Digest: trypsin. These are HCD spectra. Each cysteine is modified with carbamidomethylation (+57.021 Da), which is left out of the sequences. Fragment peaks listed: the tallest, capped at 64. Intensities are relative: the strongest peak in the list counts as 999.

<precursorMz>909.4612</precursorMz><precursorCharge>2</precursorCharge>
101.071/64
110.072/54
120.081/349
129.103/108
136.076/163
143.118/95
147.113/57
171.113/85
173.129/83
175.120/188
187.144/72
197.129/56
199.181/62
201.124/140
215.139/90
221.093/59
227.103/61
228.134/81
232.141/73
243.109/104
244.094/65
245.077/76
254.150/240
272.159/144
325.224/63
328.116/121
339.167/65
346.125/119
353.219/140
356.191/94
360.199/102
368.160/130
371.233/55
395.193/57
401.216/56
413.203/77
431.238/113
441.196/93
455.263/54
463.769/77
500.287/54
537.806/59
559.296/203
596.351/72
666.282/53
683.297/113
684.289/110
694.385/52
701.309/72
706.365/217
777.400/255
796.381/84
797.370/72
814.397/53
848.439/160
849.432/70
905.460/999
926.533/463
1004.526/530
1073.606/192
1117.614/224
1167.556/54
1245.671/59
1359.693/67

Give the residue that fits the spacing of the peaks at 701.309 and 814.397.
The observed gap, 113.088, agrees with the residue mass of leucine or isoleucine (L/I), 113.084.

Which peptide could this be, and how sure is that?
EN(deam)TLNQLVGAAFGAAGQR
Match probability: 0.99
Alternatives: none

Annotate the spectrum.
101.071: Q immonium | 120.081: F immonium | 175.120: y1+ | 187.144: internal-TL-CO | 197.129: internal-TL-H2O | 215.139: internal-TL | 228.134: internal-LN | 243.109: internal-NQ | 245.077: b2+ | 328.116: b3-H2O+ | 346.125: b3+ | 356.191: internal-LNQ | 360.199: y3+ | 431.238: y4+ | 441.196: b4-H2O+ | 455.263: internal-NQLV | 559.296: y6+ | 683.297: b6-H2O+ | 684.289: b6-NH3+ | 701.309: b6+ | 706.365: y7+ | 777.400: y8+ | 796.381: b7-H2O+ | 797.370: b7-NH3+ | 814.397: b7+ | 848.439: y9+ | 905.460: y10+ | 1004.526: y11+ | 1117.614: y12+ | 1245.671: y13+

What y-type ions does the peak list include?
y1, y3, y4, y6, y7, y8, y9, y10, y11, y12 and y13.